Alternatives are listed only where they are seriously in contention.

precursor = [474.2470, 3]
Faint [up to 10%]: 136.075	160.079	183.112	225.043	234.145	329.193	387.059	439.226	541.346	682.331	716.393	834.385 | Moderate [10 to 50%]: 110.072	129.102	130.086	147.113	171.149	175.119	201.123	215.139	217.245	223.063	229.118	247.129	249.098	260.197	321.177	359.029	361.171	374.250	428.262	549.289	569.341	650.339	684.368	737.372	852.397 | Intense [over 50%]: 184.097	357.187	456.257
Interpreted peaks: 129.102 [y1-18], 130.086 [y1-17], 147.113 [y1], 201.123 [int EV-28], 229.118 [int EV], 234.145 [y2], 321.177 [y3], 329.193 [a3], 357.187 [b3], 428.262 [a4], 439.226 [b4-17], 456.257 [b4], 541.346 [a5], 549.289 [y4], 569.341 [b5], 650.339 [y5], 684.368 [b6], 737.372 [y6], 834.385 [y7-18], 852.397 [y7]
Likeliest peptide: RAEVLDSTK(+100.02)SSK [99%]
Modified residues: succinylation on K9
Chemical formula: C58H101N17O24
Intensity explained: 54%
Bonds covered: 9 of 11
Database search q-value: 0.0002
Species: Mus musculus
Observed mass: 1419.719 Da

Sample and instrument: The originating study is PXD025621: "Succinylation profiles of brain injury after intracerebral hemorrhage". Biological source: Mus musculus. Brain tissue lysed in urea buffer with nicotinamide and trichostatin A, trypsin-digested, succinyllysine peptides enriched with antibody beads, C18 ZipTip desalting; EASY-nLC 1200 reverse-phase gradient, Q Exactive HF(-X) data-dependent HCD, label-free quantification. Sample conditions: strain: C57BL/6; material: brain tissue; treatment: sham (saline injection); time: 3 days after surgery; extract: succinyllysine-enriched peptides. The digestion used trypsin. Fragment spectra were generated by HCD and measured on Q Exactive HF.